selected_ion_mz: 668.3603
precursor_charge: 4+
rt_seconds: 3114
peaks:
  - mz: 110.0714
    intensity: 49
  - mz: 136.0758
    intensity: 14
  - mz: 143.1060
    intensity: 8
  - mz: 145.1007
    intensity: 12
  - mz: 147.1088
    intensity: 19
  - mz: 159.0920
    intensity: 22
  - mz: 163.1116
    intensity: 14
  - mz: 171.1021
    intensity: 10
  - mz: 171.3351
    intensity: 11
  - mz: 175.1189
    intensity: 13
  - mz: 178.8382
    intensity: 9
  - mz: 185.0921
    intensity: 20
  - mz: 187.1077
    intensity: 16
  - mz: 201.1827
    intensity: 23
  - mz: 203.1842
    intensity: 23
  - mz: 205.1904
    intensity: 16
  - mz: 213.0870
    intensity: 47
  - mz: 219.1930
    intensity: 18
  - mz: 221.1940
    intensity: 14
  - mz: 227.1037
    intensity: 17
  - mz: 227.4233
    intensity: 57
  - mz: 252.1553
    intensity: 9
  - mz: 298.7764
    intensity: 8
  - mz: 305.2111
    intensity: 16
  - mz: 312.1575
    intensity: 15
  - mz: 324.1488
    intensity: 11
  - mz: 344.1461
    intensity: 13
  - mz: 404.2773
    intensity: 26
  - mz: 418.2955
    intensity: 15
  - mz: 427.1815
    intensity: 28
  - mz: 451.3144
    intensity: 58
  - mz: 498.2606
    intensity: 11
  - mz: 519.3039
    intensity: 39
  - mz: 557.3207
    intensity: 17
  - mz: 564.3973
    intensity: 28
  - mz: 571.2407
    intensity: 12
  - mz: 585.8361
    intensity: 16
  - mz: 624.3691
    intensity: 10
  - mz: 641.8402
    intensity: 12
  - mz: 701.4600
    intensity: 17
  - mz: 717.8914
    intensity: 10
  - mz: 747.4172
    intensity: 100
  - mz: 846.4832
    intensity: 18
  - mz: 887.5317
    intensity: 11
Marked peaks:
m/z 110.0714: H immonium
m/z 159.0920: W immonium
m/z 185.0921: int. PD-CO
m/z 213.0870: int. PD
m/z 305.2111: whole tag
m/z 404.2773: b1
m/z 427.1815: int. DVPD
m/z 451.3144: y1
m/z 519.3039: b2
m/z 557.3207: y6++
m/z 564.3973: y2
m/z 585.8361: y7++
m/z 641.8402: y8-NH3++
m/z 701.4600: y3
m/z 747.4172: b4
m/z 846.4832: b5
m/z 887.5317: y4
Top hit: (itraq8)-VDIDVPDVDVEGPEWHLK(itraq8)
How sure: 98%
Modified residues: an iTRAQ 8-plex tag on the N-terminus and an iTRAQ 8-plex tag on K18
Elemental formula: C107[13C]14H188N28[15N]2O37
Calculated monoisotopic mass: 2669.4162 Da
Explained intensity: 56%
Bond coverage: 10 of 17
Protein match: AHNAK nucleoprotein (AHNAK, A0A452EQJ4)
Residues: 1290-1307
Measured neutral mass: 2669.412 Da

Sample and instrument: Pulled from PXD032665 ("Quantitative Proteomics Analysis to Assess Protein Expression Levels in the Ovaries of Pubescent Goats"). Sample source (organism): Capra hircus. Experimental condition: strain: Anhui white goat; material: ovary; itraq mix: prepubertal and pubertal ovaries. Proteolytic enzyme: trypsin. Spectrometer: Q Exactive HF.